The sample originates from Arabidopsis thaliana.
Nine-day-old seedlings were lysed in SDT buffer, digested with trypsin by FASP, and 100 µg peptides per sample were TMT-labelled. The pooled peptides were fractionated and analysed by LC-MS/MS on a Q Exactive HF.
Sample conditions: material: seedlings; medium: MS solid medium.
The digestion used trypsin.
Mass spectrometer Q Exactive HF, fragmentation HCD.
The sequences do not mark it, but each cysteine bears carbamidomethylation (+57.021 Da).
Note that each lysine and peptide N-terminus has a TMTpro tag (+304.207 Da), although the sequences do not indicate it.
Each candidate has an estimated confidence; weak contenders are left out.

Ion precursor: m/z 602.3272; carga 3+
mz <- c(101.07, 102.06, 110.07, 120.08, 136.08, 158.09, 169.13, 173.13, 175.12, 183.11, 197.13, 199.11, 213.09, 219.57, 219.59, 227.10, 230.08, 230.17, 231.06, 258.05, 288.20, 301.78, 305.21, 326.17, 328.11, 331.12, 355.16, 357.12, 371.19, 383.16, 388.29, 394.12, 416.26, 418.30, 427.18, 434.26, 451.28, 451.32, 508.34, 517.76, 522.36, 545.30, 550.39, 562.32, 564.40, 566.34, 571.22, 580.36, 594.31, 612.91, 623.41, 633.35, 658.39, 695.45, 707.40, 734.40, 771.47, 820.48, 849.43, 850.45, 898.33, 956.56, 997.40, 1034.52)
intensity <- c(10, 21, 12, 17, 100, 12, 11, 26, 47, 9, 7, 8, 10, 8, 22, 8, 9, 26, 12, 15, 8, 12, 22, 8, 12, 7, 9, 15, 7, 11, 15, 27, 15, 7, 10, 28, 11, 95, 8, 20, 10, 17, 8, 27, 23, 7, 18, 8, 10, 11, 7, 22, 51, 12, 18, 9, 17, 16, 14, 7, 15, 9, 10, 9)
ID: EQATDNAILEQIR (0.99)
Theoretical neutral mass: 1803.9651 Da | Precursor error: -3.0 ppm | Bonds covered: 11 of 12 | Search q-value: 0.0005 | Order not shown by the fragments: N6-A7
Ions assigned:
101.07 imm(Q)
102.06 imm(E)
158.09 y1-NH3
175.12 y1
288.20 y2
305.21 intact tag
331.12 TDN internal
371.19 LEQ internal
416.26 y3
434.26 b1
545.30 y4
562.32 b2
633.35 b3
658.39 y5
734.40 b4
771.47 y6
849.43 b5
956.56 y8
1034.52 b7